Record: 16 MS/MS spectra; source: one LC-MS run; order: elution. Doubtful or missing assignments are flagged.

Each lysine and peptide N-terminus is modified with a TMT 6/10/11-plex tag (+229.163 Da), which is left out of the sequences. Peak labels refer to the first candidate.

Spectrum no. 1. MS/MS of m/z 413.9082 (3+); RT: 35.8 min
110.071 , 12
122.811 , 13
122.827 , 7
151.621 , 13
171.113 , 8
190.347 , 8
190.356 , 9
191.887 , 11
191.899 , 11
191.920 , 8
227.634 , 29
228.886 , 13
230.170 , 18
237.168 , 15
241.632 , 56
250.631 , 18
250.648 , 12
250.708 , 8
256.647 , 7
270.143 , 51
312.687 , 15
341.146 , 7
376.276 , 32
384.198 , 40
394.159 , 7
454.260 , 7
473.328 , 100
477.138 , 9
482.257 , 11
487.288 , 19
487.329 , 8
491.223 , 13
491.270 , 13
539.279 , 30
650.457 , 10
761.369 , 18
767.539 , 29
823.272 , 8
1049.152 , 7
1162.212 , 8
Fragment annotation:
ion	m/z
y1 +K	376.276
y2 +P	473.328
y2(2+)	237.168
b2 +DH	482.257
b2(2+)	241.632
b3 +G	539.279
b3(2+)	270.143
b5(2+) +LD	384.198
a2	454.260
int GL	171.113
imm H	110.071
intact tag	230.170
ID: DHGLDPK (confidence 30%)

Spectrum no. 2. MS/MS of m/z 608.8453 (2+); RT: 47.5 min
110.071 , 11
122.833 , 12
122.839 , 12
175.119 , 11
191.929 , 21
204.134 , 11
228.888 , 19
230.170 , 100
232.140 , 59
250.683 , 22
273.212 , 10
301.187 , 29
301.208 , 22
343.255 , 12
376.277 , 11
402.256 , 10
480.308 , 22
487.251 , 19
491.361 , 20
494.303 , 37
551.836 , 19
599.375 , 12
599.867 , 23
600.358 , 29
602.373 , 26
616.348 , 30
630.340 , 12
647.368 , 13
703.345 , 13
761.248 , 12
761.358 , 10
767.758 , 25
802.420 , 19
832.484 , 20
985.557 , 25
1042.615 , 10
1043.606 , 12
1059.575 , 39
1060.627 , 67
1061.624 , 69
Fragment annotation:
ion	m/z
y1 +R	175.119
y2 +G	232.140
b1 +L	343.255
b8	985.557
intact tag	230.170
ID: LTQGVAADGR (confidence 50%)

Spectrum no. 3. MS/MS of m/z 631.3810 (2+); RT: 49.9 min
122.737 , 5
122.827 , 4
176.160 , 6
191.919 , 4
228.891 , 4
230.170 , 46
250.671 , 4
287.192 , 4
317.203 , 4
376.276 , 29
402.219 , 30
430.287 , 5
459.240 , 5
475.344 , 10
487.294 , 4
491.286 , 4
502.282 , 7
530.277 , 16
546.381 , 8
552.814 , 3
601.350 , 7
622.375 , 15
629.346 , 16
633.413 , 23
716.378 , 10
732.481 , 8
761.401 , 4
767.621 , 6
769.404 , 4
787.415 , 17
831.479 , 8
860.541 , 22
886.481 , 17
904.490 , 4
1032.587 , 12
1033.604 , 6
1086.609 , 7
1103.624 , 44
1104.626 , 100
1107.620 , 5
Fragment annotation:
ion	m/z
y1 +K	376.276
y2 +V	475.344
y3 +A	546.381
b1 +G	287.192
b5	716.378
b6 +A	787.415
b7 +V	886.481
b6-18	769.404
precursor-18(2+)	622.375
intact tag	230.170
ID: GTQAEAVK (confidence 55%)

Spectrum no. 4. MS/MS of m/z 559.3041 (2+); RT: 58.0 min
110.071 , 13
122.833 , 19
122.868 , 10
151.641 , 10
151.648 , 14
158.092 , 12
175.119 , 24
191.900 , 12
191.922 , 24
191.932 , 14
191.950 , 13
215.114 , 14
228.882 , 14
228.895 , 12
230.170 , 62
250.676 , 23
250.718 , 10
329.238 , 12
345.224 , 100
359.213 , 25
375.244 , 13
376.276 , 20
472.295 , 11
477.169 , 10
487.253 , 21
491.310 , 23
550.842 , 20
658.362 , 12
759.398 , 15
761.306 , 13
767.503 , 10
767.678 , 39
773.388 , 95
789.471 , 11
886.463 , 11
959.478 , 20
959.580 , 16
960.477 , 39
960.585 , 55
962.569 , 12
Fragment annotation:
ion	m/z
y1 +R	175.119
y3 +IG	345.224
y7	759.398
b1 +E	359.213
b2 +I	472.295
b4 +GE	658.362
b5 +D	773.388
b6 +I	886.463
y1-17	158.092
y2-17	215.114
intact tag	230.170
ID: EIGEDIGR (confidence 85%)
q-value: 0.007

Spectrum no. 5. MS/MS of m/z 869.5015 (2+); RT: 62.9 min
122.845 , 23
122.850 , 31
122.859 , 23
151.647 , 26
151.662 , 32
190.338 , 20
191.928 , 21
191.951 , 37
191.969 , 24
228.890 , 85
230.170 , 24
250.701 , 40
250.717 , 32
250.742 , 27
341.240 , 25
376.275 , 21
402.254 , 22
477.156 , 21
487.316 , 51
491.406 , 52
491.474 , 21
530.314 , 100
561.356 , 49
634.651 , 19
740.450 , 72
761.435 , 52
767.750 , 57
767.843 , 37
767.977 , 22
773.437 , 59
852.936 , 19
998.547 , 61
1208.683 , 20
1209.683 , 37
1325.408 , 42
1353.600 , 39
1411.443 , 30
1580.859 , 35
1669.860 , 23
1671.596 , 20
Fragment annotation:
ion	m/z
y1 +K	376.275
y3 +GQ	561.356
y5 +PD	773.437
y7 +PQ	998.547
y9 +PL	1208.683
b2 +TA	402.254
b3 +Q	530.314
b5 +PL	740.450
intact tag	230.170
ID: TAQPLPQPDGQK (confidence 90%)
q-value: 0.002

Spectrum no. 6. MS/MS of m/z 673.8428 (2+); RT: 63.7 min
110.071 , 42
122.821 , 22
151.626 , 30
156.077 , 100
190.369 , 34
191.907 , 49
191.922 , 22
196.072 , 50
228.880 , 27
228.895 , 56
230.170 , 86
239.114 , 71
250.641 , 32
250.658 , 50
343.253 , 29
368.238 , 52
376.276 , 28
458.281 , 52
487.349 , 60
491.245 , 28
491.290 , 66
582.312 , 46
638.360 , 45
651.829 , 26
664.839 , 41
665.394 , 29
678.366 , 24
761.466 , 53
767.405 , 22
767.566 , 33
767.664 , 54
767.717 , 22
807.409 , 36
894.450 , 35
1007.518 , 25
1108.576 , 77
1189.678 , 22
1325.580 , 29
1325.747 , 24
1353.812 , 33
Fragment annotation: none
ID: no confident match

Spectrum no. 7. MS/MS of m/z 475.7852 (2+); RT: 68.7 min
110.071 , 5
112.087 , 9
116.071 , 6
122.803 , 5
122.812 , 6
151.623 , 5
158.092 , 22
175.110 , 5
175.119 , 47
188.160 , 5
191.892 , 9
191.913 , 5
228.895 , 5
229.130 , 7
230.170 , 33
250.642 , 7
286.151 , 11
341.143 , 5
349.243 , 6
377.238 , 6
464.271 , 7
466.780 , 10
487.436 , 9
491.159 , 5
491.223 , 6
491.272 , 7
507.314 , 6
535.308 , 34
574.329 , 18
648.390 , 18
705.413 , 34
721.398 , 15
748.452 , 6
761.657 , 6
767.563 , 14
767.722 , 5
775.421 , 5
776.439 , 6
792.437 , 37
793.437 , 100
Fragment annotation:
ion	m/z
y1 +R	175.119
y6	574.329
b1 +F	377.238
b2 +S	464.271
b3 +A	535.308
b4 +L	648.390
b5 +G	705.413
y1-17	158.092
y2-17	229.130
y3-17	286.151
a1	349.243
a3	507.314
precursor-18(2+)	466.780
imm R-17	112.087
intact tag	230.170
ID: FSALGAR (confidence 90%)
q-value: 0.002

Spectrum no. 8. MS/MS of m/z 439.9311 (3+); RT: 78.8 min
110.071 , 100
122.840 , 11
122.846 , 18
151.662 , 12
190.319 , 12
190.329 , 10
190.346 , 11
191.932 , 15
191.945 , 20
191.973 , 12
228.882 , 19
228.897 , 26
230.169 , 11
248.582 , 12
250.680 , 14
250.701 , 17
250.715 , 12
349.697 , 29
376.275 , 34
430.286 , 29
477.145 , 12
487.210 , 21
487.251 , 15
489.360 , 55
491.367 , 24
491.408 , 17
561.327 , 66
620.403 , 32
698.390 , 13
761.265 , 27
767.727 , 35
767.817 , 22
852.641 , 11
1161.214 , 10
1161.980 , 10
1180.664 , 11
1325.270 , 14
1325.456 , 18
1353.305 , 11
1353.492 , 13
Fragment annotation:
ion	m/z
y1 +K	376.275
y2 +L	489.360
y3 +M	620.403
b2 +TV	430.286
b3 +M	561.327
b4 +H	698.390
b4(2+)	349.697
imm H	110.071
intact tag	230.169
ID: TVMHMLK (confidence 80%)

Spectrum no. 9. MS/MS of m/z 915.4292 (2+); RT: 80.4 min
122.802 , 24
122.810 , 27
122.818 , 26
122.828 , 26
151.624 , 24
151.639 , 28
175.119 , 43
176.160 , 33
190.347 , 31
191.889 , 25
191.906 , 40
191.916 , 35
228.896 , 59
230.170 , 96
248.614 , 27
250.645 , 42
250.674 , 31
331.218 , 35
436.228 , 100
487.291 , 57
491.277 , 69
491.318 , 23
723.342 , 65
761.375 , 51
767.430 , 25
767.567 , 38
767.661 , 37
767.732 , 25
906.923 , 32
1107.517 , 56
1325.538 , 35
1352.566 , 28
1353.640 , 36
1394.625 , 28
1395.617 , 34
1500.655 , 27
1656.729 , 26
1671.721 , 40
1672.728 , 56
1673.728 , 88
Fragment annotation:
ion	m/z
y1 +R	175.119
y3 +FN	436.228
y6 +TAD	723.342
y12	1352.566
b1 +T	331.218
b8	1107.517
b11 +TAD	1394.625
precursor-17(2+)	906.923
intact tag	230.170
b11 13C	1395.617
ID: TFGQEAEDTADFNR (confidence 80%)

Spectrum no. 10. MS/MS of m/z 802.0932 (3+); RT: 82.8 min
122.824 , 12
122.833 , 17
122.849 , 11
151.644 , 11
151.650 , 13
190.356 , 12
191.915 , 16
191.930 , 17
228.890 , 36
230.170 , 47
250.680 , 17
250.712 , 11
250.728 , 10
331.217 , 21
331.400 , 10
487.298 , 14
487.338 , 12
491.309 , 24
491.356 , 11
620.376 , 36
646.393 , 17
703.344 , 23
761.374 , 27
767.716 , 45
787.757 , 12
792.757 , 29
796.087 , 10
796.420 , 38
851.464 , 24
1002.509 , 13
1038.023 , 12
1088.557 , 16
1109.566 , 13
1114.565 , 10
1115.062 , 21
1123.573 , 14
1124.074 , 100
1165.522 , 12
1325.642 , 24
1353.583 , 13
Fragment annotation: none
ID: no peptide assigned

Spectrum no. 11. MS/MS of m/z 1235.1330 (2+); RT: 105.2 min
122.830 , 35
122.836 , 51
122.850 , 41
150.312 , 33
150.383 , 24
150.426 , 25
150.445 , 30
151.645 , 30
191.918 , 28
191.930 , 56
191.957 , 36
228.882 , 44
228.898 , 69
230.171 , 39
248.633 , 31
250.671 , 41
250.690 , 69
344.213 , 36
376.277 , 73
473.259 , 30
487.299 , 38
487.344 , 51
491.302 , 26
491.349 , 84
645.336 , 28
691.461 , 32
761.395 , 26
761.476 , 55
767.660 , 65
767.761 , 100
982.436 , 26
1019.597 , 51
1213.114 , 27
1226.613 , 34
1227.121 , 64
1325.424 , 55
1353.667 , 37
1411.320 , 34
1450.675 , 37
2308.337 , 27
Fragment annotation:
ion	m/z
y1 +K	376.277
y4 +TTL	691.461
y7 +QAE	1019.597
b1 +N	344.213
b2 +E	473.259
b4 +AT	645.336
b11	1450.675
precursor-17(2+)	1226.613
intact tag	230.171
precursor-17(2+) 13C	1227.121
ID: NEATTAQNEFDQAETTLK (confidence 85%)
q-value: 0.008

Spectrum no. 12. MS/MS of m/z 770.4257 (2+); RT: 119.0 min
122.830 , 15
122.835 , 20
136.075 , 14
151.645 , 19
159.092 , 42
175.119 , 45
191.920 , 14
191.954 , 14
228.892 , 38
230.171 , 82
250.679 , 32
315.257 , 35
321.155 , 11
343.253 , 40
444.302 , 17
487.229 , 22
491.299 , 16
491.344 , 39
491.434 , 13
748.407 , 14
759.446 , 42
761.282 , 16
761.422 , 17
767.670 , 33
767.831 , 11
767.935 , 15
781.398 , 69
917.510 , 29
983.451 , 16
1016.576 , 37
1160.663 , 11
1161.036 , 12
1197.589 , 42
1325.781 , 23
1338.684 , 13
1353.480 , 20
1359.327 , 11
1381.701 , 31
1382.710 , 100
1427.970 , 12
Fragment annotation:
ion	m/z
y1 +R	175.119
y6	781.398
y8 +SD	983.451
y10 +TL	1197.589
b1 +I	343.253
b2 +T	444.302
b5 +LSD	759.446
b7 +GT	917.510
b8 +V	1016.576
y2-17	321.155
a1	315.257
precursor-18(2+)	761.422
imm Y	136.075
imm W	159.092
intact tag	230.171
ID: ITLSDGTVWYR (confidence 90%)
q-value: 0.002

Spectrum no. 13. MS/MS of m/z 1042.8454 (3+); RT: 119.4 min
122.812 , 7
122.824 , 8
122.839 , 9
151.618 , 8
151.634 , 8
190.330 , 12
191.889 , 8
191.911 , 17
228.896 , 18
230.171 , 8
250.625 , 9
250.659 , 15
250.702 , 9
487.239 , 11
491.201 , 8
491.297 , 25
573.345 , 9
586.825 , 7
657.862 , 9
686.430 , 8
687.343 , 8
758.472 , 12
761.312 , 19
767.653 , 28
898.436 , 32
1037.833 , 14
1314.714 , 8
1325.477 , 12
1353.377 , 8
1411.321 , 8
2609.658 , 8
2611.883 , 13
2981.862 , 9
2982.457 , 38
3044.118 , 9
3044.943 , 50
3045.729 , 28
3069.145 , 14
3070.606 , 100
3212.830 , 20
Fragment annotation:
ion	m/z
y6	687.343
y8 +PN	898.436
b3 +EIT	573.345
b4 +L	686.430
b11	1314.714
intact tag	230.171
ID: EITLAQTADAAFAANMDQHPNPAETNR (confidence 60%)

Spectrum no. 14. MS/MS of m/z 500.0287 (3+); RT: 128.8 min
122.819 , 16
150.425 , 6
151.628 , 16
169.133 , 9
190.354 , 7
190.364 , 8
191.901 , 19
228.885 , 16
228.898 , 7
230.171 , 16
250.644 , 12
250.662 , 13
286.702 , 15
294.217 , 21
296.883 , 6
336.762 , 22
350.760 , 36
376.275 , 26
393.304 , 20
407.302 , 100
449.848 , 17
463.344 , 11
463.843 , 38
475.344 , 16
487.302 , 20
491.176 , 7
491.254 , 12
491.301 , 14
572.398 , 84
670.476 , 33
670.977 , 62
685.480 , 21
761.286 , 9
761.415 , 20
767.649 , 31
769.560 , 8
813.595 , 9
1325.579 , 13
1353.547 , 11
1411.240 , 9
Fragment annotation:
ion	m/z
y1 +K	376.275
y2 +V	475.344
y3 +P	572.398
y3(2+)	286.702
y4 +L	685.480
b1(2+) +K	294.217
b2(2+) +I	350.760
b3 +L	813.595
b3(2+)	407.302
b4(2+) +L	463.843
intact tag	230.171
ID: KILLPVK (confidence 85%)
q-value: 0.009

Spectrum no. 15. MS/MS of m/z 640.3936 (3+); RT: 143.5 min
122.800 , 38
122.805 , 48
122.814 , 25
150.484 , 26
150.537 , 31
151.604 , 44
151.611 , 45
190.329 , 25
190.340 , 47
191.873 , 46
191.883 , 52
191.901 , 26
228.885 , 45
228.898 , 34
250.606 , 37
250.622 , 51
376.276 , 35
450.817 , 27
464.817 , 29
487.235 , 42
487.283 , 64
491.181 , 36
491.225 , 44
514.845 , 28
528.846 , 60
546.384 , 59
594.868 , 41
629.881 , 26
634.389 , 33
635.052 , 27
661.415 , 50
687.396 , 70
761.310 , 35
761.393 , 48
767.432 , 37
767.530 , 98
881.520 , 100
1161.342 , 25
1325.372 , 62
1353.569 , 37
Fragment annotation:
ion	m/z
y1 +K	376.276
y3 +AV	546.384
y4 +D	661.415
b4(2+)	464.817
b5(2+) +Q	528.846
b7(2+) +MA	629.881
b8(2+) +D	687.396
precursor-18(3+)	634.389
ID: KVLEQMADAVK (confidence 70%)

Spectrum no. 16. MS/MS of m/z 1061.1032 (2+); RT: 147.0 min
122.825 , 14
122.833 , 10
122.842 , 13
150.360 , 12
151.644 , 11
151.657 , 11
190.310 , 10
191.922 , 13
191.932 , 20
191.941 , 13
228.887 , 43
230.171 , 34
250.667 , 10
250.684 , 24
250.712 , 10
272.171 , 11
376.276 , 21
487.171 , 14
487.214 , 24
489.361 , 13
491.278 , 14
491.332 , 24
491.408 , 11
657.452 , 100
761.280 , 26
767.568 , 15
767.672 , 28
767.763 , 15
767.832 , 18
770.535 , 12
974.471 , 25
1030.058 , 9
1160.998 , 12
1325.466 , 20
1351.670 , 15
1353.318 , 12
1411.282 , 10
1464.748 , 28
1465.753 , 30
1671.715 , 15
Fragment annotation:
ion	m/z
y1 +K	376.276
y2 +L	489.361
y4 +PA	657.452
y5 +I	770.535
b7	974.471
b10 +YTL	1351.670
b11 +I	1464.748
intact tag	230.171
b11 13C	1465.753
ID: MQNGGWAYTLIPALK (confidence 85%)
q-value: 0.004

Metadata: In terms of species, the sample is from Lacticaseibacillus rhamnosus. Sample conditions: strain: BS-Pro-8 (KCTC 15876BP); material: bacterial vesicles (extracellular vesicles and cell-derived vesicles, pooled); method: TMT 6-plex, nano-LC C18, Orbitrap Exploris 480; tmt channels: extracellular vesicles and cell-derived vesicles. Proteolytic enzyme: trypsin. The technique used to fragment the peptides was HCD.